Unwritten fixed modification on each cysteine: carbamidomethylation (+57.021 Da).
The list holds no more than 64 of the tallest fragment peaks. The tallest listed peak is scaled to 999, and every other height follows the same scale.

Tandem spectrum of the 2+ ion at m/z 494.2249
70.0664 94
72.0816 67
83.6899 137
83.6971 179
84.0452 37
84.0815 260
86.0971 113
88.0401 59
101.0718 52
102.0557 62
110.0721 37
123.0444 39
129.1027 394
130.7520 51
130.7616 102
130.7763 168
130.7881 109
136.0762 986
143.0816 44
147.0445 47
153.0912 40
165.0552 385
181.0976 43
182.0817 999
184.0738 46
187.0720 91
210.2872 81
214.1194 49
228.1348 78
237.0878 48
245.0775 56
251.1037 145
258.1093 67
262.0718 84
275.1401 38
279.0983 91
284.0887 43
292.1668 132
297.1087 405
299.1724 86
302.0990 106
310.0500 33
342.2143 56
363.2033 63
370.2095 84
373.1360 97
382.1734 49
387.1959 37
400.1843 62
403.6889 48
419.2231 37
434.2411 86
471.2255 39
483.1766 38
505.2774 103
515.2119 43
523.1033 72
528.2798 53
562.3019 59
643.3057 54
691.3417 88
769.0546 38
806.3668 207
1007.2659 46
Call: YKAAAGEDY
Confidence in the match: 99%
PTMs: none
Formula: C44H62N10O16
Calculated mass: 986.4345 Da
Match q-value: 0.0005
Source protein: Tryptophan--tRNA ligase, cytoplasmic (WARS1, P23381)
Residues: 50-58
Organism: Homo sapiens
Precursor neutral mass: 986.435 Da
Order not shown by the fragments: Y1-K2
Fragment assignments: 182.0817 -> y1, 136.0762 -> Y immonium, 297.1087 -> y2, 84.0815 -> K-NH3 immonium, 806.3668 -> b8, 292.1668 -> b2, 302.0990 -> internal-GED, 505.2774 -> b5, 373.1360 -> internal-AGED, 279.0983 -> y2-H2O, 187.0720 -> internal-GE, 691.3417 -> b7, 434.2411 -> b4, 258.1093 -> internal-AGE, 363.2033 -> b3, 102.0557 -> E immonium, 562.3019 -> b6, 88.0401 -> D immonium, 342.2143 -> internal-KAAA, 245.0775 -> internal-ED, 214.1194 -> internal-AAA, 403.6889 -> b8++, 143.0816 -> internal-AA, 284.0887 -> internal-GED-H2O, 483.1766 -> y4, 275.1401 -> b2-NH3, 84.0452 -> E-H2O immonium

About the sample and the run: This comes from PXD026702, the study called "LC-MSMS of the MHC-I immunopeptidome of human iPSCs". The sample was prepared from Homo sapiens. A protease was not used on the sample before the peptides were measured. Instrument of acquisition: Q Exactive HF.